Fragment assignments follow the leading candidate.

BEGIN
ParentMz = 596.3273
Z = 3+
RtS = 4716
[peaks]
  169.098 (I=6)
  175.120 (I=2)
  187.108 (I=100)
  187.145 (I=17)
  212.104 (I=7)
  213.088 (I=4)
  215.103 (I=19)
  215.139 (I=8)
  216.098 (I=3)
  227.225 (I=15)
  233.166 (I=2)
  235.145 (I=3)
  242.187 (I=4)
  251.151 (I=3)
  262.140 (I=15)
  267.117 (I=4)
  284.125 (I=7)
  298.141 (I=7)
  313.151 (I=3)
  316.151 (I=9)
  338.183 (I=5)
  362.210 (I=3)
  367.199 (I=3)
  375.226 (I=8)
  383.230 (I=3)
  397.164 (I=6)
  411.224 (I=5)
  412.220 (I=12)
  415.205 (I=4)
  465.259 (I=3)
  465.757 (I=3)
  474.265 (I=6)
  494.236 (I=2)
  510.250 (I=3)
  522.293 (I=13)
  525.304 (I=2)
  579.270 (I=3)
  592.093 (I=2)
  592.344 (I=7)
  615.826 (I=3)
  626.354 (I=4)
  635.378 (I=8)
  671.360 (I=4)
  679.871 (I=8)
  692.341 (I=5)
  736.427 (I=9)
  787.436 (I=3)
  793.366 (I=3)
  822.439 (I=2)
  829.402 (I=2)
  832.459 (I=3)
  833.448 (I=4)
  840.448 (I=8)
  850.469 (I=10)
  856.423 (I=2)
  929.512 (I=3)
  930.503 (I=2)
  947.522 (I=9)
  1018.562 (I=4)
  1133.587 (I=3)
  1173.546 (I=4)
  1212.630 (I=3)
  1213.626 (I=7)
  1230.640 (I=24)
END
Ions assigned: 262.140 = y2+, 375.226 = y3+, 522.293 = y4+, 635.378 = y5+, 736.427 = y6+, 850.469 = y7+, 947.522 = y8+, 474.265 = y8++, 1018.562 = y9+, 1133.587 = y10+, 1230.640 = y11+, 615.826 = y11++, 679.871 = y12++, 215.103 = b2+, 316.151 = b3+, 840.448 = b8+, 832.459 = y7-H2O+, 833.448 = y7-NH3+, 929.512 = y8-H2O+, 930.503 = y8-NH3+, 465.259 = y8-H2O++, 1212.630 = y11-H2O+, 671.360 = y12-NH3++, 298.141 = b3-H2O+, 411.224 = b4-H2O+, 822.439 = b8-H2O+, 187.108 = a2+, 169.098 = int AP, 187.145 = int TI-CO, 212.104 = int PN, 213.088 = int PD, 215.139 = int TI, 216.098 = int NT, 242.187 = int IK, 284.125 = int PDA, 313.151 = int PNT, 362.210 = int TLF, 412.220 = int KPDA
Best hit: DVTIKPDAPNTLFLDK [0.99]
Mods: none; Elemental formula: C81H131N19O26; Calculated monoisotopic mass: 1785.9513 Da; Precursor mass error: +4.9 ppm; Intensity explained: 78%; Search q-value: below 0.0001; Precursor neutral mass: 1785.960 Da

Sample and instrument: The sample originates from Danio rerio. The proteins had been digested by trypsin. Tandem mass spectra were obtained by HCD.